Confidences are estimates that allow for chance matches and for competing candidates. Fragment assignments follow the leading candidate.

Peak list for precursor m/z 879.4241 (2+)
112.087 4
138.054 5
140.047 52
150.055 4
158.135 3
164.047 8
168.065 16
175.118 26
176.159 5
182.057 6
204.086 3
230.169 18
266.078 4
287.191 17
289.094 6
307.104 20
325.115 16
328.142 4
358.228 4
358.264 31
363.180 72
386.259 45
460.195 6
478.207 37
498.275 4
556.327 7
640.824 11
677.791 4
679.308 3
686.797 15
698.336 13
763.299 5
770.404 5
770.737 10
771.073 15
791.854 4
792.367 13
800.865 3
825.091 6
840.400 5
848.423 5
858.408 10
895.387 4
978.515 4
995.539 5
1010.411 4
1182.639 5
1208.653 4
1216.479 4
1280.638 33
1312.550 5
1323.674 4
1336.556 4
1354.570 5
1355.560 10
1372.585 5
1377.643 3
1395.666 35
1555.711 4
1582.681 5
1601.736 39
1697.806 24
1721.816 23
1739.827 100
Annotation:
m/z 112.087: immonium R-NH3
m/z 175.118: y1
m/z 230.169: cleaved tag
m/z 287.191: b1
m/z 358.264: a2
m/z 363.180: y3
m/z 386.259: b2
m/z 460.195: y4-H2O
m/z 478.207: y4
m/z 498.275: b8²⁺
m/z 556.327: b4
m/z 640.824: b11²⁺
m/z 677.791: y13-H2O²⁺
m/z 686.797: y13²⁺
m/z 698.336: b12²⁺
m/z 763.299: y7
m/z 792.367: b14²⁺
m/z 978.515: b8-NH3
m/z 995.539: b8
m/z 1280.638: b11
m/z 1354.570: y13-H2O
m/z 1355.560: y13-NH3
m/z 1372.585: y13
m/z 1377.643: b12-H2O
m/z 1395.666: b12
Putative peptide: (tmt)-GVP(ox)GP(ox)P(ox)GRP(ox)GDDGMR
Certainty: 75%
Measured neutral mass: 1756.834 Da

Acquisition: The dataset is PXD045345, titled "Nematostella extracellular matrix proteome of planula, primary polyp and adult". The sample under study is from Nematostella vectensis. Sample details: material: decellularized mesoglea (extracellular matrix). Digest: trypsin. MS/MS acquired on Q Exactive.